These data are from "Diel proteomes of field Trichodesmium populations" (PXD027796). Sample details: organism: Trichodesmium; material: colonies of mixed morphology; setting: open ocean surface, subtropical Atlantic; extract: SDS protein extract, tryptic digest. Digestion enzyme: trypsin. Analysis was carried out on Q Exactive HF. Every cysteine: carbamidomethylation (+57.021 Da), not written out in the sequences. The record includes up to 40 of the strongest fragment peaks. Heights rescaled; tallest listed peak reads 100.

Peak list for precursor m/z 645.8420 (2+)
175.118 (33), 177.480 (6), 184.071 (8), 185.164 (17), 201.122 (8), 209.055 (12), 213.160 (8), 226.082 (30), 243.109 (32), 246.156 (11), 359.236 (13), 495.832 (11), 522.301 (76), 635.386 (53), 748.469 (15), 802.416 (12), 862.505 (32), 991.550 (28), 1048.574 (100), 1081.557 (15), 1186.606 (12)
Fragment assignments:
| m/z | ion |
|---|---|
| 1048.574 | y9 |
| 522.301 | y4 |
| 635.386 | y5 |
| 175.118 | y1 |
| 862.505 | y7 |
| 243.109 | b2 |
| 226.082 | b2-NH3 |
| 991.550 | y8 |
| 748.469 | y6 |
| 359.236 | y3 |
| 246.156 | y2 |
Likeliest peptide: NQGENLLYLAR (0.99)
Elemental formula: C56H91N17O18; Calculated monoisotopic mass: 1289.6728 Da; Cleavages seen: 9 of 10; Precursor neutral mass: 1289.669 Da; Residues the ladder does not order: N1-Q2